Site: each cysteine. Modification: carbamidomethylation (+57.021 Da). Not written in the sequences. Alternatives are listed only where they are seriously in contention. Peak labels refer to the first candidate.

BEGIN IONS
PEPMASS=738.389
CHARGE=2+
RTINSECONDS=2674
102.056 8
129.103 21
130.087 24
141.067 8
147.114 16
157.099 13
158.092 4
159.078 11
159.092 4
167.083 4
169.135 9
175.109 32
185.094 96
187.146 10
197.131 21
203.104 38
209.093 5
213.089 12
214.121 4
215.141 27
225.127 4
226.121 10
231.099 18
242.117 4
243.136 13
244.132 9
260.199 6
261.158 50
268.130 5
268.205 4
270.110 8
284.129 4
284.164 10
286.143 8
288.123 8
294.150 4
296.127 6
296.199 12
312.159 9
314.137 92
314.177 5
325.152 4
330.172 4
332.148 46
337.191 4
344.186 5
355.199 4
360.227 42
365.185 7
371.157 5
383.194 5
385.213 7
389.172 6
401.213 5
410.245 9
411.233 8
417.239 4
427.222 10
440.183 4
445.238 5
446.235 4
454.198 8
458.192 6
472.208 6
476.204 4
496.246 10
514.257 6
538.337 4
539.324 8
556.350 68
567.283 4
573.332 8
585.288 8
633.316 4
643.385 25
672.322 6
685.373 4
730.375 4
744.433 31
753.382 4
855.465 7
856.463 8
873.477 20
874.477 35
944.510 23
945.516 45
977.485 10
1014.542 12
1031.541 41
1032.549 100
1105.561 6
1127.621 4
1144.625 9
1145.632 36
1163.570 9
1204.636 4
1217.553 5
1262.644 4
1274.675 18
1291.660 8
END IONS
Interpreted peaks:
- y1 +K, 147.11
- y2 +N, 261.16
- y3 +V, 360.23
- y5 +PV, 556.35
- y6 +S, 643.39
- y7 +T, 744.43
- y8 +E, 873.48
- y9 +A, 944.51
- y10 +S, 1031.54
- y11 +L, 1144.63
- b2 +TT, 203.10
- b3 +E, 332.15
- b4 +L, 445.24
- y1-H2O, 129.10
- y1-NH3, 130.09
- y2-NH3, 244.13
- y5-NH3, 539.32
- y8-H2O, 855.47
- b2-H2O, 185.09
- b3-H2O, 314.14
- b4-H2O, 427.22
- b5-H2O, 514.26
- b6-H2O, 585.29
- a2, 175.11
- a4, 417.24
- SA-H2O internal, 141.07
- SA internal, 159.08
- PV-CO internal, 169.14
- PV internal, 197.13
- TE-H2O internal, 213.09
- VN internal, 214.12
- EL-CO internal, 215.14
- EL-H2O internal, 225.13
- TE internal, 231.10
- EL internal, 243.14
- TSP-H2O internal, 268.13
- SAE-H2O internal, 270.11
- SPV internal, 284.16
- TSP internal, 286.14
- SAE internal, 288.12
- PVV internal, 296.20
- TEL internal, 344.19
- TSPV internal, 385.21
- SAET internal, 389.17
- PVVN internal, 410.25
- immonium E, 102.06
Possible sequences:
1. TTELSAETSPVVNK	firm, 99%
Modifications: none; Matched intensity: 65%; Observed mass: 1474.763 Da

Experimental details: Proteins were cut into peptides with trypsin. Precursors were fragmented using HCD; instrument: Orbitrap Fusion Lumos.